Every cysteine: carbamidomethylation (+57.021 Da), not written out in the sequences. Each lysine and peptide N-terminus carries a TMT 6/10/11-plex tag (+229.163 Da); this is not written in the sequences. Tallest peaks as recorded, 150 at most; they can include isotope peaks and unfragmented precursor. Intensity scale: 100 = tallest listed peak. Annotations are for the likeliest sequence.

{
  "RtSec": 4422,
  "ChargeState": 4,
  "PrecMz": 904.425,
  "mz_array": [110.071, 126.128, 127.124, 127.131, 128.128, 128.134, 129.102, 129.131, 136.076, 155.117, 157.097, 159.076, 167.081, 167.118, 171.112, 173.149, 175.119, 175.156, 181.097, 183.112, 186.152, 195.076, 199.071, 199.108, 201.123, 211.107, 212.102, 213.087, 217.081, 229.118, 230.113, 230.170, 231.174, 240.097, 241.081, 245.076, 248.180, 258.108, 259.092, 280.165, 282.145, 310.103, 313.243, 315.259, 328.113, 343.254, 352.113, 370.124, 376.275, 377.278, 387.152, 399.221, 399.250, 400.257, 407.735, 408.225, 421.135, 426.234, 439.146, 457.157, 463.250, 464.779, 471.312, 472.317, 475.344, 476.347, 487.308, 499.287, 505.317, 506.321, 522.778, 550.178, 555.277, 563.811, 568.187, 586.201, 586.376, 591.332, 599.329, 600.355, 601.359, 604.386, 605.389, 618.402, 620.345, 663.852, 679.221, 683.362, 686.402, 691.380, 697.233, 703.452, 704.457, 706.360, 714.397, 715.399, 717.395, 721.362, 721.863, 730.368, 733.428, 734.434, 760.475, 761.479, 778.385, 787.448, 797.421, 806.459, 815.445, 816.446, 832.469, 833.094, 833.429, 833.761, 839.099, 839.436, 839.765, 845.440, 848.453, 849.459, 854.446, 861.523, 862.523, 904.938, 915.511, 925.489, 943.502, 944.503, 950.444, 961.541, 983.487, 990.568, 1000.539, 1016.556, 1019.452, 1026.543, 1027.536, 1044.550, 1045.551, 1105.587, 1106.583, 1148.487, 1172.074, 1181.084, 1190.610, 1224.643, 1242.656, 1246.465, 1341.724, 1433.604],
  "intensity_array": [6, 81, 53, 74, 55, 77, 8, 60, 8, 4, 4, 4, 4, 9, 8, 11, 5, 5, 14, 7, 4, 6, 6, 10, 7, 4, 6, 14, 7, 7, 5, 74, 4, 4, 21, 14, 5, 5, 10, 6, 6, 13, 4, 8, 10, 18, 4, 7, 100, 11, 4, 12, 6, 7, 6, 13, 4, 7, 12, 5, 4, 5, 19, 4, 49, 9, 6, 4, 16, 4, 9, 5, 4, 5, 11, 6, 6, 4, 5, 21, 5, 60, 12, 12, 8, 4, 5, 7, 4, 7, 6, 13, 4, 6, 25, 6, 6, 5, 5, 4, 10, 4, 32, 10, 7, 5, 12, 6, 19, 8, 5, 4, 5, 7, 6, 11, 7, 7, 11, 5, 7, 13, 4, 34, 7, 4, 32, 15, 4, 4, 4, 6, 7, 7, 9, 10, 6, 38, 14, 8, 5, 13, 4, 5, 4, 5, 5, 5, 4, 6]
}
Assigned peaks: reporter ion = 126.128 | reporter ion = 127.124 | reporter ion = 127.131 | reporter ion = 128.128 | reporter ion = 128.134 | internal-GV-28 = 129.102 | reporter ion = 129.131 | internal-GV = 157.097 | internal-TG = 159.076 | internal-TP-28 = 171.112 | internal-TP-18 = 181.097 | internal-TV-18 = 183.112 | internal-TP = 199.108 | internal-TV = 201.123 | internal-EV-18 = 211.107 | internal-TQ-18 = 212.102 | internal-DE-28 = 217.081 | internal-EV = 229.118 | internal-TQ = 230.113 | intact tag = 230.170 | intact tag isotope = 231.174 | internal-QE-18 = 240.097 | internal-EE-18 = 241.081 | internal-DE = 245.076 | internal-QE = 258.108 | internal-EE = 259.092 | a1 = 315.259 | b1 = 343.254 | y1 = 376.275 | y1 isotope = 377.278 | internal-QEE = 387.152 | internal-TPTV = 399.221 | internal-PTVQ = 426.234 | b2 = 471.312 | b2 isotope = 472.317 | y2 = 475.344 | y2 isotope = 476.347 | internal-PTVQE = 555.277 | y3-18 = 586.376 | b3 = 600.355 | b3 isotope = 601.359 | y3 = 604.386 | y3 isotope = 605.389 | a4 = 686.402 | y4 = 703.452 | y4 isotope = 704.457 | b4 = 714.397 | b4 isotope = 715.399 | y5 = 760.475 | y5 isotope = 761.479 | a5 = 787.448 | b5 = 815.445 | b5 isotope = 816.446 | y6 = 861.523 | y6 isotope = 862.523 | a6 = 915.511 | b6-18 = 925.489 | b6 = 943.502 | b6 isotope = 944.503 | y7 = 990.568 | a7 = 1016.556 | b7-18 = 1026.543 | b7 = 1044.550 | b7 isotope = 1045.551 | y8 = 1105.587 | y8 isotope = 1106.583 | b9-18 = 1224.643 | b9 = 1242.656 | b10 = 1341.724
Suggested sequence: IQENTQTPTVQEES[+79.9663]EEEEVDETGVEVK
ID confidence: 85%
Could also be: IQENTQTPT[+79.9663]VQEESEEEEVDETGVEVK [10%]
Mods: phosphorylation on S14 | Chemical formula: C142[13C]8H243N34[15N]2O64P | Explained intensity: 69% | Backbone bonds with an ion: 17 of 26 | Observed mass: 3613.671 Da | Peptide ends: one end was not made by the enzyme

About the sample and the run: Organism of origin: Homo sapiens. Experimental condition: strain: KKU-055; material: biliary tract cancer cells; extract: IMAC phosphopeptide enrichment. Peptides were produced with trypsin as the protease. MS used: Q Exactive.